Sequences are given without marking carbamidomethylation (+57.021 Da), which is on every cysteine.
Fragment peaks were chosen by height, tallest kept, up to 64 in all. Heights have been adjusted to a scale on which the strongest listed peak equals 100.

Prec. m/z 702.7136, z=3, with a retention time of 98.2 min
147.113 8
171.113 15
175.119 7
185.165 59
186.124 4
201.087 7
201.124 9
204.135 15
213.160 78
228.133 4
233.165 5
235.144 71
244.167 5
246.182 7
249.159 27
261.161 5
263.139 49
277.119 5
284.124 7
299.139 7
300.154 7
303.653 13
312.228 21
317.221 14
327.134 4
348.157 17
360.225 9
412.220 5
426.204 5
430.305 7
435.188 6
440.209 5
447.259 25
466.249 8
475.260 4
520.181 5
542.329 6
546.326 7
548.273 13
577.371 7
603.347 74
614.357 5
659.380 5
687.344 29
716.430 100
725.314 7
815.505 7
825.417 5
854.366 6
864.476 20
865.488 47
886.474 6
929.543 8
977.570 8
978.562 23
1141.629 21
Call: VLVAEFINGSM(ox)NVIGVSNVK
Estimated confidence: very strong, 99%
Modified residues: oxidation on M11 | Chemical formula: C93H156N24O29S | Calculated mass: 2105.1191 Da | Cleavages seen: 12 of 19 | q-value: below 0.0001 | Protein match: Cell division protein FtsA (ftsA, A0AAX1JZP4) | Location: 19-38 | Precursor neutral mass: 2105.119 Da
Ion assignments:
* 147.113 = y1
* 171.113 = int VA
* 185.165 = a2
* 201.087 = int AE
* 213.160 = b2
* 228.133 = int IN
* 233.165 = int FI-CO
* 246.182 = y2
* 261.161 = int FI
* 277.119 = int EF
* 300.154 = int VAE
* 312.228 = b3
* 348.157 = int AEF
* 360.225 = y3
* 447.259 = y4
* 546.326 = y5
* 603.347 = y6
* 659.380 = b6
* 716.430 = y7
* 815.505 = y8
* 929.543 = y9

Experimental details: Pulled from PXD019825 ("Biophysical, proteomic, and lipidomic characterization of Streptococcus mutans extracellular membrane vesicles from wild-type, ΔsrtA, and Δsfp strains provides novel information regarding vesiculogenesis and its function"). Organism(s): Streptococcus mutans serotype C. Experimental condition: material: cytoplasmic membrane; medium: Terleckyj defined medium; genotype: sfp deletion. Proteins were cut into peptides with trypsin. MS/MS acquired on Q Exactive HF.